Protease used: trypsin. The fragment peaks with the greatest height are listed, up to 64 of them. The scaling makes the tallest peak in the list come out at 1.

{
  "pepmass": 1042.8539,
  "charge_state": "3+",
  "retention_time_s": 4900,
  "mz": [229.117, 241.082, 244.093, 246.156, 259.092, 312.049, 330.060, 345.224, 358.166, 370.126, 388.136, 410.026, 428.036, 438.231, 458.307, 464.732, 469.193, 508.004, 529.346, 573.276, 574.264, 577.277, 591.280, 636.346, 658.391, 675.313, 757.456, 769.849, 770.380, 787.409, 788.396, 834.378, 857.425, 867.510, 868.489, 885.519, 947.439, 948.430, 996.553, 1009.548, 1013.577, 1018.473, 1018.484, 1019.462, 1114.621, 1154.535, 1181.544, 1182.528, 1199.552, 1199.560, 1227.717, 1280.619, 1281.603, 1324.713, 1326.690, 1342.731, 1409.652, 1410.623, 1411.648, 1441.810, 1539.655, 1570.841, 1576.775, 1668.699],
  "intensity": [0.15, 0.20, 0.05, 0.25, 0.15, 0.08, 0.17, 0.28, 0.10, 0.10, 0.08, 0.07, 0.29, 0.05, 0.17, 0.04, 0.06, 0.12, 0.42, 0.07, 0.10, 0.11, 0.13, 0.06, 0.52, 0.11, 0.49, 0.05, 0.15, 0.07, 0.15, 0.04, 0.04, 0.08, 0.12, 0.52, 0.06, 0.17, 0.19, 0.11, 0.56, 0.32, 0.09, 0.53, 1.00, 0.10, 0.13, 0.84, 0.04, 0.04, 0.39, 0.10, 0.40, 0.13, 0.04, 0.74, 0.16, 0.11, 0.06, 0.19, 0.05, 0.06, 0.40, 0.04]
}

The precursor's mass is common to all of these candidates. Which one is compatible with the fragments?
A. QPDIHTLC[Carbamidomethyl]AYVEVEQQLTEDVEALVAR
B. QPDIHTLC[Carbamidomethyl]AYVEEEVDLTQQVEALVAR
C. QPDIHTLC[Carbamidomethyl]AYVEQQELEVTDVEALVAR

The answer is B.

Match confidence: 0.99
Identified fragments: 1114.621 y10+; 1182.528 b10-NH3+; 1342.731 y12+; 1013.577 y9+; 1019.462 b9-NH3+; 658.391 y6+; 885.519 y8+; 757.456 y7+; 529.346 y5+; 1281.603 b11-NH3+; 1227.717 y11+; 1018.473 b9-H2O+; 345.224 y3+; 246.156 y2+; 241.082 internal EE-H2O; 996.553 y9-NH3+; 1441.810 y13+; 458.307 y4+; 948.430 b8-NH3+; 1409.652 b12-H2O+; 788.396 b7-NH3+; 229.117 internal DI; 259.092 internal EE; 1181.544 b10-H2O+; 1324.713 y12-H2O+; 868.489 y8-NH3+; 675.313 b6-NH3+; 1410.623 b12-NH3+; 370.126 internal EEE-H2O; 574.264 b5-NH3+; 1280.619 b11-H2O+; 388.136 internal EEE; 867.510 y8-H2O+; 787.409 b7-H2O+; 573.276 b5-H2O+; 1570.841 y14+; 947.439 b8-H2O+; 769.849 b13-H2O++; 1199.552 b10+; 834.378 b14-H2O++